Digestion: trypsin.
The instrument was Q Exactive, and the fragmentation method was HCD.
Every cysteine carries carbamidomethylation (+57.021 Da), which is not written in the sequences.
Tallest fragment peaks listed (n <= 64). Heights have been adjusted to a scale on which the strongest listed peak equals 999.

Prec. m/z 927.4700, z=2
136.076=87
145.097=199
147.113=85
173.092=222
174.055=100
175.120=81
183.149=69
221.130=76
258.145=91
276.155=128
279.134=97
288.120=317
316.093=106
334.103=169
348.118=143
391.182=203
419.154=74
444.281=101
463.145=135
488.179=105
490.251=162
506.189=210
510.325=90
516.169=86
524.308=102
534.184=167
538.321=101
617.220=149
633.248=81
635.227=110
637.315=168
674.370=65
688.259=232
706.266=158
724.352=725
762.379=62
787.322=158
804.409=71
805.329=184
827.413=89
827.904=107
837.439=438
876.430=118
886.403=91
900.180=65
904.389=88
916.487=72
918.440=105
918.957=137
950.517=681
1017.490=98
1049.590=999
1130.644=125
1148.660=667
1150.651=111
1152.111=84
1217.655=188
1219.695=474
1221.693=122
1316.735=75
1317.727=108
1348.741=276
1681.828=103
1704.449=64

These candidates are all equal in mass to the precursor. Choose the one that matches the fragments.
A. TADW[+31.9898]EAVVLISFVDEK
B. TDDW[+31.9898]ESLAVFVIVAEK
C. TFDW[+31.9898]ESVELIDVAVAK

Option: A; peptide: TADW[+31.9898]EAVVLISFVDEK.

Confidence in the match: very likely, 90%
Ions assigned:
y1: 147.113
y2: 276.155
y3: 391.182
y4: 490.251
y5: 637.315
y6: 724.352
y7: 837.439
y8: 950.517
y9: 1049.590
y10: 1148.660
y11: 1219.695
y12: 1348.741
y14: 1681.828
b2: 173.092
b3: 288.120
b4: 506.189
b5: 635.227
b6: 706.266
b7: 805.329
b9: 1017.490
y2-H2O: 258.145
y10-H2O: 1130.644
b4-H2O: 488.179
b5-H2O: 617.220
b6-H2O: 688.259
b7-H2O: 787.322
b8-H2O: 886.403
a2: 145.097
p-NH3²⁺: 918.957
int. DW[+31.9898]: 334.103
int. W[+31.9898]E: 348.118
int. W[+31.9898]EA: 419.154
int. DW[+31.9898]E: 463.145
int. ADW[+31.9898]E: 534.184